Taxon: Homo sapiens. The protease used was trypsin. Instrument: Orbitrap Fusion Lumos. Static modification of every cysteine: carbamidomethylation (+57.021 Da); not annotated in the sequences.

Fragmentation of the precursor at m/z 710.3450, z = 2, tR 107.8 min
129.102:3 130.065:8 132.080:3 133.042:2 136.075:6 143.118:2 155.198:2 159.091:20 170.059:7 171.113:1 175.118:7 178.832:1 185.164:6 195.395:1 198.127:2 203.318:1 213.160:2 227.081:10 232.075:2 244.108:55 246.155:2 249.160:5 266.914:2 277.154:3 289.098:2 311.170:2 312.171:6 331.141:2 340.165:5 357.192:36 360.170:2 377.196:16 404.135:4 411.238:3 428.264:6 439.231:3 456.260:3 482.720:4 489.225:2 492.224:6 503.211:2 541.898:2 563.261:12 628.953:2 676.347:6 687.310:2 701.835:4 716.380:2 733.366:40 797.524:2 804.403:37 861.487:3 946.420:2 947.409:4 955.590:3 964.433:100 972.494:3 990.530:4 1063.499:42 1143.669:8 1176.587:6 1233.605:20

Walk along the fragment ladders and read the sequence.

Precursor neutral mass is 1418.675 Da (m/z 710.3450, charge state 2+).

The y series goes from the C-terminus, and its starting value is water plus a proton (19.018):
y1 175.118: +156.100 = R
y2 246.155: +71.037 = A
y3 377.196: +131.041 = M
y4 492.224: +115.028 = D
y5 563.261: +71.037 = A
y6 676.347: +113.086 = L/I
y7 733.366: +57.019 = G
y8 804.403: +71.037 = A
y9 964.433: +160.030 = C(+57.02)
y10 1063.499: +99.066 = V
y11 1176.587: +113.088 = L/I
y12 1233.605: +57.018 = G
From the final y ion to the whole peptide (MH+): 186.08 = W

b ladder, starting at 1.007 for a proton, read from the N-terminus:
b2 244.108: +243.101 = a gap, perhaps D + Q, or E + N, or G + W
b3 357.192: +113.084 = L/I
b4 456.260: +99.068 = V

The peptide that matches is WGLVCAGLADMAR, with a calculated mass of 1418.680 Da. Caveat: nothing in these steps tells L from I.

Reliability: 0.99
Ions assigned: immonium C(cam) at 133.042, internal GL-CO at 143.118, immonium W at 159.091, internal GL at 171.113, y1 at 175.118, internal LV-CO at 185.164, internal LV at 213.160, internal CA at 232.075, b2 at 244.108, y2 at 246.155, internal CAG at 289.098, internal VCA at 331.141, b3 at 357.192, y3-NH3 at 360.170, y3 at 377.196, a4 at 428.264, b4 at 456.260, y9(2+) at 482.720, y4 at 492.224, y5 at 563.261, y6 at 676.347, precursor-NH3(2+) at 701.835, y7 at 733.366, y8 at 804.403, y9-H2O at 946.420, y9-NH3 at 947.409, y9 at 964.433, y10 at 1063.499, y11 at 1176.587, y12 at 1233.605